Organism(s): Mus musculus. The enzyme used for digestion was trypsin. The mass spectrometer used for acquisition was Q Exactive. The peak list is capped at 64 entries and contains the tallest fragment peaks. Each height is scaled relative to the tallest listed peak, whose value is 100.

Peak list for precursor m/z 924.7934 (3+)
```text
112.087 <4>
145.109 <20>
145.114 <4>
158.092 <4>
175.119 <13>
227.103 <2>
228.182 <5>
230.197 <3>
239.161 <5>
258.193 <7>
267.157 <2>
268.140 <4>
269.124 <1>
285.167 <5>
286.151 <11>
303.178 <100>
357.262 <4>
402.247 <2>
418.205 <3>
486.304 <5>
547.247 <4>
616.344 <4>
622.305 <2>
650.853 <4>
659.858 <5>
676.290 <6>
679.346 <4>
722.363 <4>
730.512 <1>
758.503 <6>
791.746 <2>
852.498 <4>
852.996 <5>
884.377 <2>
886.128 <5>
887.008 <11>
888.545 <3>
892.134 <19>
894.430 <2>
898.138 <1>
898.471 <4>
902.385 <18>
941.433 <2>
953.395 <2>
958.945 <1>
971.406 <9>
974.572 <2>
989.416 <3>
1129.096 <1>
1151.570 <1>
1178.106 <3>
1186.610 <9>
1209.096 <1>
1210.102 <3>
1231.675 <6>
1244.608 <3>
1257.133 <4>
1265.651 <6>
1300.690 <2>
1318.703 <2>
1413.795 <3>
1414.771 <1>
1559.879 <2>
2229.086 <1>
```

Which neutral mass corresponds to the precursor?
2771.358 Da, from (m/z − 1.00728) × 3.

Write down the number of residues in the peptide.
19 residues long.

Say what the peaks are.
y1 (175.12), y2 (303.18), y3 (418.21), y4 (547.25), y5 (676.29), y7 (902.39), b1 (258.19), b2 (357.26), b3 (486.30), b4 (758.50), b6 (974.57), b8 (1231.68), b8^2+ (616.34), b9 (1318.70), b9^2+ (659.86), b11^2+ (852.50), y1-17 (158.09), y2-18 (285.17), y2-17 (286.15), y7-18 (884.38), y8-98 (971.41), y9-98^2+ (622.31), y11-98^2+ (722.36), y14-98^2+ (894.43), y15-98^2+ (958.95), y18-98^2+ (1209.10), b9-18 (1300.69), b9-18^2+ (650.85), b10-18 (1413.80), b10-17 (1414.77), b12-98^2+ (887.01), b16-98^2+ (1129.10), b17-98^2+ (1186.61), a1 (230.20), precursor-98^3+ (892.13), PE internal (227.10), EK[+144.1021] internal (402.25), Imm-R-17 (112.09), whole tag (145.11), b11^2+ 13C (853.00)

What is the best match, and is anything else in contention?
{"[+144.1021]-LVEK[+144.1021]ESQESLK[+144.1021]S[+79.9663]PEEEDQR": 0.99}

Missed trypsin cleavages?
Missed cleavage count: 2; located after K4 and K11.

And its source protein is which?
Nestin (Nes, Q6P5H2), residues 808 to 826.